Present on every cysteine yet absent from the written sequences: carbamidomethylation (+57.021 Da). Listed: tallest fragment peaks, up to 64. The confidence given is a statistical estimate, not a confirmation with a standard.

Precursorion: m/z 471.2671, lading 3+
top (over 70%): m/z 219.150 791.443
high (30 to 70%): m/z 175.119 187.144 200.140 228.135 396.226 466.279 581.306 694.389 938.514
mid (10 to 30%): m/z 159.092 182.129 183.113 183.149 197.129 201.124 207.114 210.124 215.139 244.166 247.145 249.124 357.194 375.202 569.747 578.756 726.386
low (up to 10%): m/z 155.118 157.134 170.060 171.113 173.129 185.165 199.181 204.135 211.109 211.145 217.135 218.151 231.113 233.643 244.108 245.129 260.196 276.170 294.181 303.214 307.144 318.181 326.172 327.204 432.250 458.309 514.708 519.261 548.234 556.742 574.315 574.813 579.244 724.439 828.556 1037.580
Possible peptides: {"FVQVFPLDYKR": "99%"}
Monoisotopic mass: 1410.7660 Da | Precursor error: +9.5 ppm | Intensity explained: 60% | Measured neutral mass: 1410.779 Da
Annotation:
- y1, 175.12
- y2, 303.21
- y3, 466.28
- y3++, 233.64
- y4, 581.31
- y5, 694.39
- y6, 791.44
- y6++, 396.23
- y7, 938.51
- y8, 1037.58
- b2, 247.15
- b3, 375.20
- y9-H2O++, 574.32
- y9-NH3++, 574.81
- b3-H2O, 357.19
- a2, 219.15
- internal PL-CO, 183.15
- internal VQ-CO, 200.14
- internal PL, 211.15
- internal FP-CO, 217.14
- internal VQ, 228.14
- internal FP, 245.13
- internal PLD, 326.17
- internal VQV, 327.20

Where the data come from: Digestion enzyme: trypsin. Analysis was carried out on Q Exactive.